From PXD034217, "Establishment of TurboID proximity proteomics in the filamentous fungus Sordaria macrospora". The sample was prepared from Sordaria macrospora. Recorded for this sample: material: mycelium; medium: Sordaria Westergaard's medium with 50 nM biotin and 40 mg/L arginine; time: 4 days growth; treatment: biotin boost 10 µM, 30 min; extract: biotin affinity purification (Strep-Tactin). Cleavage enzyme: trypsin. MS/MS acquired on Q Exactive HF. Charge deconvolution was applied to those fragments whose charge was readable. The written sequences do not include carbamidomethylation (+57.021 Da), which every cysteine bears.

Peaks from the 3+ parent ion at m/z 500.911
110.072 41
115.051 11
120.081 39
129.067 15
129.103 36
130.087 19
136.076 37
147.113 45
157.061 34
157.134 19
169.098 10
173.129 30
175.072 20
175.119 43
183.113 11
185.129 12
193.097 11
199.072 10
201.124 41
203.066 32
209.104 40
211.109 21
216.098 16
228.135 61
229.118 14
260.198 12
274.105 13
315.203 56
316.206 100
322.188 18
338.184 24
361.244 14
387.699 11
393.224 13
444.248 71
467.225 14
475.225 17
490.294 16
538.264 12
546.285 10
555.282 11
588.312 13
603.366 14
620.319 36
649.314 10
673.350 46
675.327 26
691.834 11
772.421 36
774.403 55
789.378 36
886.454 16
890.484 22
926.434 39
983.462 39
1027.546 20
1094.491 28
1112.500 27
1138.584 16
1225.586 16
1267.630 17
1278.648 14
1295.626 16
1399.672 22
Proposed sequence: TNEEHSAEIETLK 99%
Modified residues: none | Formula: C62H101N17O26 | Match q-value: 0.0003 | Species: Sordaria macrospora | Order not shown by the fragments: S6-E8
Assigned peaks: 110.072 [Imm-H]; 129.103 [y1-H2O]; 130.087 [y1-NH3]; 147.113 [y1]; 199.072 [b2-NH3]; 216.098 [b2]; 260.198 [y2]; 361.244 [y3]; 393.224 [y7-H2O++]; 490.294 [y4]; 603.366 [y5]; 691.834 [y12-NH3++]; 890.484 [y8]; 1027.546 [y9]; 1138.584 [y10-H2O]; 1267.630 [y11-H2O]; 1399.672 [y12]